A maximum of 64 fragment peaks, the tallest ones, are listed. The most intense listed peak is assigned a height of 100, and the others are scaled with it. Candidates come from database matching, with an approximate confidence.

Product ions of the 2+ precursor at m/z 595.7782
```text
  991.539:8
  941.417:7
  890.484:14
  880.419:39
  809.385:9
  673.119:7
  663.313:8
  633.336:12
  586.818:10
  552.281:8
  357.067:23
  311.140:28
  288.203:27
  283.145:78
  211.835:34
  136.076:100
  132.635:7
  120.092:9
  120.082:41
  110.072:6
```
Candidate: YFAEQGYGQK
Confidence in the match: probable, 90%
Modified residues: none | Chemical formula: C55H75N13O17 | Theoretical neutral mass: 1189.5404 Da | Bond coverage: 3 of 9 | Taxon: Bacillus subtilis | Precursor neutral mass: 1189.542 Da | Order not shown by the fragments: Y1-F2, E4-Q5, G6-K10
What each peak is:
```text
  991.539:8 <?>
  941.417:7 <?>
  890.484:14 <?>
  880.419:39 <y8>
  809.385:9 <y7>
  673.119:7 <?>
  663.313:8 <y6-17>
  633.336:12 <?>
  586.818:10 <?>
  552.281:8 <y5>
  357.067:23 <?>
  311.140:28 <b2>
  288.203:27 <?>
  283.145:78 <a2>
  211.835:34 <?>
  136.076:100 <immonium Y>
  132.635:7 <?>
  120.092:9 <?>
  120.082:41 <immonium F>
  110.072:6 <?>
```

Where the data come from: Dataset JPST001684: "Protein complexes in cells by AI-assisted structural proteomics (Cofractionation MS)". Derived from Bacillus subtilis subsp. subtilis str. 168. Recorded for this sample: strain: 168. Digestion: trypsin. Data were collected on Q Exactive.